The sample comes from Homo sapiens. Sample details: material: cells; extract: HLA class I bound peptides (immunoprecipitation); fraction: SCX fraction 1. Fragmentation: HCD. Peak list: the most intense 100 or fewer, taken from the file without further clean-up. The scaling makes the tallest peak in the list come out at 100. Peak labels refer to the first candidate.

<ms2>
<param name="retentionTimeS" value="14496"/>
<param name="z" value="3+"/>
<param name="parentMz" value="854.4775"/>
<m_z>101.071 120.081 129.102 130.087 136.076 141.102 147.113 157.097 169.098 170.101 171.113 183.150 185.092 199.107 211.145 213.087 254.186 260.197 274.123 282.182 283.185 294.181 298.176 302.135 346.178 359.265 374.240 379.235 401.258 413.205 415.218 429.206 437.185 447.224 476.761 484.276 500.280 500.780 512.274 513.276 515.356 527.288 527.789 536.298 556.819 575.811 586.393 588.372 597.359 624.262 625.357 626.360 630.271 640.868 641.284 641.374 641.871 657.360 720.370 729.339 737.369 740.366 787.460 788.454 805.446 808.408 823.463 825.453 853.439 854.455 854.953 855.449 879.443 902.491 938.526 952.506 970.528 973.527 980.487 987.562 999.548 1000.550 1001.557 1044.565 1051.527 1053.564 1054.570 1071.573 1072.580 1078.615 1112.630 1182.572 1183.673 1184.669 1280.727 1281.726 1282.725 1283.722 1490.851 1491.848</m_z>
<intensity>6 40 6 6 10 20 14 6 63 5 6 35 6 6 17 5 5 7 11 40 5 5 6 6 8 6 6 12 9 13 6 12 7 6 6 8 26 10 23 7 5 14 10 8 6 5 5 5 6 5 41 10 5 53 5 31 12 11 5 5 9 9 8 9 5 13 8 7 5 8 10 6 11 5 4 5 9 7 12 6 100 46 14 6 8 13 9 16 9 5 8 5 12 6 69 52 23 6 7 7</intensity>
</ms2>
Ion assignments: 147.113 -> y1+ +K | 260.197 -> y2+ +L | 359.265 -> y3+ +V | 515.356 -> y5+ +GV | 586.393 -> y6+ +A | 787.460 -> y8+ +NS | 902.491 -> y9+ +D | 999.548 -> y10+ +P | 500.280 -> y10++ | 1112.630 -> y11+ +L | 556.819 -> y11++ | 1183.673 -> y12+ +A | 1280.727 -> y13+ +P | 640.868 -> y13++ | 1490.851 -> y15+ +PL | 211.145 -> b2+ +PI | 298.176 -> b3+ +S | 413.205 -> b4+ +D | 512.274 -> b5+ +V | 625.357 -> b6+ +L | 823.463 -> b8+ +PT | 970.528 -> b9+ +F | 1071.573 -> b10+ +T | 129.102 -> y1-H2O+ | 130.087 -> y1-NH3+ | 805.446 -> b8-H2O+ | 952.506 -> b9-H2O+ | 1053.564 -> b10-H2O+ | 183.150 -> a2+ | 484.276 -> a5+ | 597.359 -> a6+ | 141.102 -> internal-PA-CO | 157.097 -> internal-GV | 169.098 -> internal-PA | 171.113 -> internal-PT-CO | 185.092 -> internal-PD-CO | 199.107 -> internal-PT | 213.087 -> internal-PD | 282.182 -> internal-LPA | 302.135 -> internal-SDV | 346.178 -> internal-PTF | 379.235 -> internal-PLPA | 415.218 -> internal-ISDV | 447.224 -> internal-PTFT | 657.360 -> internal-PTFTPL | 120.081 -> F immonium | 170.101 -> internal-PA 13C | 283.185 -> internal-LPA 13C | 500.780 -> y10++ 13C | 513.276 -> b5+ 13C | 626.360 -> b6+ 13C | 641.374 -> y13++ 13C | 641.871 -> y13++ 13C2 | 1000.550 -> y10+ 13C | 1001.557 -> y10+ 13C2 | 1054.570 -> b10-H2O+ 13C | 1072.580 -> b10+ 13C | 1184.669 -> y12+ 13C | 1281.726 -> y13+ 13C | 1282.725 -> y13+ 13C2 | 1283.722 -> y13+ 13C3 | 1491.848 -> y15+ 13C
First choice: PISDVLPTFTPLPALPDNSAGVVLK, 0.99
Mass error: -1.8 ppm | Intensity explained: 79% | Backbone bonds with an ion: 19 of 24 | Protein's organism: Homo sapiens | Order taken from the database: P1-I2, P7-T8, P11-L12, N18-S19, G21-V22